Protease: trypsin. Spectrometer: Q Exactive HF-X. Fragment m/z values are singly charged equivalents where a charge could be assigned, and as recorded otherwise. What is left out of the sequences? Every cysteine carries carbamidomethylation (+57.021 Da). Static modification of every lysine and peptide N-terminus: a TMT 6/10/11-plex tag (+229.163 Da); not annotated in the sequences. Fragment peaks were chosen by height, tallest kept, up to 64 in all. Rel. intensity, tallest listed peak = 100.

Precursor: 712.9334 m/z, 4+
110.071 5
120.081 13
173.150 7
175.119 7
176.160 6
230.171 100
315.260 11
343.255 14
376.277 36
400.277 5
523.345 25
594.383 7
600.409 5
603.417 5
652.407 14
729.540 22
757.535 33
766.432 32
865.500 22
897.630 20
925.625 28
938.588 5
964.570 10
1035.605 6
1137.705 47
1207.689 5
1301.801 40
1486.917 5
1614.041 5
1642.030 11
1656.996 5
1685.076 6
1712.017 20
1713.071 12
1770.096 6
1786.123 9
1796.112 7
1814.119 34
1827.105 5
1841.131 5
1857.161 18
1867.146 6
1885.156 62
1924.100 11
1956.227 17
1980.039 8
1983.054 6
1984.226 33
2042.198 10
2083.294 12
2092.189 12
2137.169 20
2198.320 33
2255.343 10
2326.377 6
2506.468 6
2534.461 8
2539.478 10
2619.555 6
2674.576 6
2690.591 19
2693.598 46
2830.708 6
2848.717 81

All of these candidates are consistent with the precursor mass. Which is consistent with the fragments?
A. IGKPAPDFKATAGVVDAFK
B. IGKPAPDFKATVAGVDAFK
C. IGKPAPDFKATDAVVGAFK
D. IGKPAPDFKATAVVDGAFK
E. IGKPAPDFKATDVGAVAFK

Answer: D
b and y ions matched to peaks: 21 for A, 21 for B, 20 for C, 26 for D and 19 for E.

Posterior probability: 99%
Annotated peaks: y1 376.277; y2 523.345; y3 594.383; y5 766.432; y6 865.500; y7 964.570; y8 1035.605; y10 1207.689; y12 1712.017; y14 1924.100; y16 2092.189; y18 2506.468; b1 343.255; b2 400.277; b3 757.535; b5 925.625; b7 1137.705; b9 1642.030; b10 1713.071; b11 1814.119; b12 1885.156; b13 1984.226; b14 2083.294; b15 2198.320; b16 2255.343; b17 2326.377; b11-H2O 1796.112; b12-H2O 1867.146; a1 315.260; a3 729.540; a5 897.630; a9 1614.041; a10 1685.076; a11 1786.123; a12 1857.161; a13 1956.227; parent 2848.717; imm(F) 120.081; intact tag 230.171